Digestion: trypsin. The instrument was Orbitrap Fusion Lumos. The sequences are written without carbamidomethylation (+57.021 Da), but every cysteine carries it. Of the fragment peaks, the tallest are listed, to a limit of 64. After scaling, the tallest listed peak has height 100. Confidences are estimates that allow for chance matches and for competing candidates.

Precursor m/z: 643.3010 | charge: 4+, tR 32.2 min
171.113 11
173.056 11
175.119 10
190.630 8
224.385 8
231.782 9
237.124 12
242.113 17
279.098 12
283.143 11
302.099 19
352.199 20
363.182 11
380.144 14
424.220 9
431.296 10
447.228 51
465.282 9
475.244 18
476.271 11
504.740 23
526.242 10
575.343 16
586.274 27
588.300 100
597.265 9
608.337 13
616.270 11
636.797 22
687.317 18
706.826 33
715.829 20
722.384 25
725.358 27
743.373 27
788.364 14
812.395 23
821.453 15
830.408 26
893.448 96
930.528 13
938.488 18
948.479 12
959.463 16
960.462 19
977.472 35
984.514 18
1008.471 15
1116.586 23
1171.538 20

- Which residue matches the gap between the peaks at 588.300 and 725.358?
  Gap of 137.058 observed, consistent with residue mass 137.059 for histidine (H).

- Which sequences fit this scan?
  {"LTHLN[Deamidated]YSFYGTTYDPAHPENTK": "fairly confident, 95%"}

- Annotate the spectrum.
  - 588.30: y5
- 725.36: y6
- 363.18: y6(2+)
- 893.45: y8
- 447.23: y8(2+)
- 1008.47: y9
- 504.74: y9(2+)
- 1171.54: y10
- 586.27: y10(2+)
- 636.80: y11(2+)
- 687.32: y12(2+)
- 715.83: y13(2+)
- 352.20: b3
- 465.28: b4
- 743.37: b6
- 830.41: b7
- 977.47: b8
- 237.12: y4-H2O(2+)
- 706.83: y13-H2O(2+)
- 788.36: y14-H2O(2+)
- 812.40: b7-H2O
- 959.46: b8-H2O
- 279.10: int. N[Deamidated]Y
- 380.14: int. TYD

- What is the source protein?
  Chitinase ChiA (chiA, A5FB63), residues 51 to 72.

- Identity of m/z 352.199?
  The peak at m/z 352.199 belongs to b3, i.e. the first 3 residues (LTH), charge 1+.

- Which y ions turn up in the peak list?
  y5, y6, y8, y9, y10, y11, y12 and y13.